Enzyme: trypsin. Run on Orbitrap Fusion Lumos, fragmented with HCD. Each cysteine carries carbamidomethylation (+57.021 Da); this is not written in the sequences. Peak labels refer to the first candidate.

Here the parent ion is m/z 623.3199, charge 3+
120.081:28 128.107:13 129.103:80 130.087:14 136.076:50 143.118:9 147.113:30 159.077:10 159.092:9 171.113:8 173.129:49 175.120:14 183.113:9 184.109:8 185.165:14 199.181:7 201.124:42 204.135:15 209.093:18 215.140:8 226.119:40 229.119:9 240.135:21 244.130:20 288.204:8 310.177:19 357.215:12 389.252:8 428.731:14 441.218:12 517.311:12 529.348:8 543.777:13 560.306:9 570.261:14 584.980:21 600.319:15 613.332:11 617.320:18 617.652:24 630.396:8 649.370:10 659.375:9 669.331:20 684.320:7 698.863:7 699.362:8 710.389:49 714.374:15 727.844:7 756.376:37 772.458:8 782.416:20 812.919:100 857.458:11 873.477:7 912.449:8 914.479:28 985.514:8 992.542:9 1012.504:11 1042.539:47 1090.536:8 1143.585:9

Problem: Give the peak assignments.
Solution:
mz,ion
147.113,y1 +K
310.177,y2 +Y
441.218,y3 +M
570.261,y4 +E
669.331,y5 +V
782.416,y6 +L
1012.504,y8 +TE
698.863,y11^2+ +RID
756.376,y12^2+ +D
812.919,y13^2+ +I
584.980,y14^3+ +K
244.130,b2 +DK
357.215,b3 +I
428.731,b7^2+
543.777,b9^2+ +TE
600.319,b10^2+ +L
714.374,b12^2+ +VE
129.103,y1-18
130.087,y1-17
226.119,b2-18
617.320,precursor-18^3+
617.652,precursor-17^3+
229.119,internal-ID
136.076,Imm-Y
699.362,y11^2+ iso1

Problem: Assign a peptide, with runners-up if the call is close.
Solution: DKIDRIDTELVEMYK (prob. 99%)
Probably mixed in: VTGAGFPFYVGK, 2+, precursor 621.83. Ions: b2 201.124, y2 204.135, y6 710.389, y7 857.458, y8 914.479, y9 985.514, y10 1042.539, y11 1143.585